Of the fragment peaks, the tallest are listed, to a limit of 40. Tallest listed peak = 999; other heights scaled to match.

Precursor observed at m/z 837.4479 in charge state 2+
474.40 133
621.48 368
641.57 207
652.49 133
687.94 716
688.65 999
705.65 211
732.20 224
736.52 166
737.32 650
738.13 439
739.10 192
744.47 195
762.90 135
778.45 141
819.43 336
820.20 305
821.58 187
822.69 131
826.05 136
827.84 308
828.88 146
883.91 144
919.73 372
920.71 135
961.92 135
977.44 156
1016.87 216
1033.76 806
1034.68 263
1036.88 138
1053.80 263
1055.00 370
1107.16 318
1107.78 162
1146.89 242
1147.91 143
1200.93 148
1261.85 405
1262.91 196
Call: ADLLDINGQIFAAQGK
Match confidence: very strong
Mods: none
Formula: C74H120N20O24
Bonds covered: 7 of 15
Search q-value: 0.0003
Protein match: malate dehydrogenase (NADP(+)) (SELMODRAFT_175392, D8RY96)
Location: 198-213
Species: Selaginella moellendorffii
Order not shown by the fragments: A1-L3, G8-I10, A12-K16
Peaks accounted for:
y10: 1033.76
y13(2+): 687.94
y12: 1261.85
y9: 919.73
y6: 621.48
y10 isotope: 1034.68
b10: 1053.80
y11: 1146.89
b6: 641.57
y12 isotope: 1262.91
b11: 1200.93
y11 isotope: 1147.91
y9 isotope: 920.71
y5: 474.40

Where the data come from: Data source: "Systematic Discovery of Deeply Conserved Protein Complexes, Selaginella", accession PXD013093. Species sampled: Selaginella moellendorffii. Digestion enzyme: trypsin. Instrument: Orbitrap Fusion Lumos. MS2 resolution: low (0.5 m/z tolerance).